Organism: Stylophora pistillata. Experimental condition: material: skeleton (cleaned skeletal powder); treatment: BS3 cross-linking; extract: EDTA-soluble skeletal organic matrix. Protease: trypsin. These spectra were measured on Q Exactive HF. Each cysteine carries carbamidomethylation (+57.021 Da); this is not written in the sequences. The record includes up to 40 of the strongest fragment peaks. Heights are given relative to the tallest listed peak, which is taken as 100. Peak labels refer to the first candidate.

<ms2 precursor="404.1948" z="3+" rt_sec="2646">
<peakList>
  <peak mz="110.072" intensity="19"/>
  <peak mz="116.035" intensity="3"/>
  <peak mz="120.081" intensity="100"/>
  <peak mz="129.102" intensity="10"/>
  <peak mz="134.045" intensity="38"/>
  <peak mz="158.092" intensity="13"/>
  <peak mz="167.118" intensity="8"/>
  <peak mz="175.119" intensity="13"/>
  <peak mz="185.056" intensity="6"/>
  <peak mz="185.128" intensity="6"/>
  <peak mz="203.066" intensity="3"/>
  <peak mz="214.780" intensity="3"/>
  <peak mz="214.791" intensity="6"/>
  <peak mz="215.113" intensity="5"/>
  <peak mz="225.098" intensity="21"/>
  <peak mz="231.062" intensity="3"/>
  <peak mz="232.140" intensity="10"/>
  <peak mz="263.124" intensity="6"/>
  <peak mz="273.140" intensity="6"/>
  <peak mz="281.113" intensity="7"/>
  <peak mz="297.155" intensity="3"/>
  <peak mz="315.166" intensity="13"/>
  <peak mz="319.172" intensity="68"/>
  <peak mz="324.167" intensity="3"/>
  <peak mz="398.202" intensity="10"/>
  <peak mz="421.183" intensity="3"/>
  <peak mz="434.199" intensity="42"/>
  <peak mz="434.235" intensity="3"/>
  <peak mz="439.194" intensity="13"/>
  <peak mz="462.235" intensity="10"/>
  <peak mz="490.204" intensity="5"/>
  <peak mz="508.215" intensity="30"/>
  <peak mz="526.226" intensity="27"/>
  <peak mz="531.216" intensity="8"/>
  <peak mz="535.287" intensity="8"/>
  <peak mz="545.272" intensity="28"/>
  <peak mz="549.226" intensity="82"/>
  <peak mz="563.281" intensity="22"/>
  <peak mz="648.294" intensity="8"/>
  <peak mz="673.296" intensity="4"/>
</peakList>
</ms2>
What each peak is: 175.119 (y1) | 232.140 (y2) | 319.172 (y3) | 434.199 (y4) | 549.226 (y5) | 648.294 (y6) | 315.166 (b3) | 462.235 (b4) | 563.281 (b5) | 158.092 (y1-NH3) | 215.113 (y2-NH3) | 531.216 (y5-H2O) | 297.155 (b3-H2O) | 545.272 (b5-H2O) | 273.140 (b5-H2O 2+) | 535.287 (a5) | 185.056 (int(DS-H2O)) | 203.066 (int(DS)) | 231.062 (int(DD)) | 120.081 (immonium F)
Ranked matches:
  KAN[Deamidated]FTVDDSGR: 98%
Modifications: deamidation on N3 | Chemical formula: C50H79N15O20 | Calculated monoisotopic mass: 1209.5626 Da | Precursor error: -0.0 ppm | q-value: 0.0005 | From protein: Protocadherin Fat 4 (FAT4, A0A2B4T2G2) | Position in protein: 1748-1758 | Residues the ladder does not order: K1-N3